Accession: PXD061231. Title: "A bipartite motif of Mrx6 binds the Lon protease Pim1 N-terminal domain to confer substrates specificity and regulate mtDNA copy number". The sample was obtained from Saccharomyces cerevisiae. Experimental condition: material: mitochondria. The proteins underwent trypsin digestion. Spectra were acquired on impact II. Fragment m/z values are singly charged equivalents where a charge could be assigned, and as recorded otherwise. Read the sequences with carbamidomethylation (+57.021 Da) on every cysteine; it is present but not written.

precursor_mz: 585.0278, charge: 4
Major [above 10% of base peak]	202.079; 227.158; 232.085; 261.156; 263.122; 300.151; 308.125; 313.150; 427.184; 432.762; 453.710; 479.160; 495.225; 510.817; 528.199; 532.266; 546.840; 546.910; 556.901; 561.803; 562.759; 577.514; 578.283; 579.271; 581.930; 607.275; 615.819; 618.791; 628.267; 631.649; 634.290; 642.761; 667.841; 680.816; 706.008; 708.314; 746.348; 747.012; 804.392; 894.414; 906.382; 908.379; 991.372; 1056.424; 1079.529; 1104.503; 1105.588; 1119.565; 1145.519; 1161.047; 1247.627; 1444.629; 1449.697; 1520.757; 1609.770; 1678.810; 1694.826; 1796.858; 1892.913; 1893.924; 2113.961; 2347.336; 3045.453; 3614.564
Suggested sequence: IEDSPTSSADSKPKESVSSEEK (0.90)
Calculated monoisotopic mass: 2336.0867 Da
Error: -2.0 ppm
Intensity explained: 24%
Measured neutral mass: 2336.082 Da
Termini: one end was not made by the enzyme
Residues the ladder does not order: I1-S4, P5-T6, P13-K14, E15-V17, S18-K22
Assignments:
- 579.271: y5
- 894.414: y8
- 1119.565: y10
- 1247.627: y11
- 667.841: y12^2
- 1449.697: y13
- 1520.757: y14
- 804.392: y15^2
- 1694.826: y16
- 1892.913: y18
- 631.649: y18^3
- 615.819: y11-17^2
- 427.184: b4-18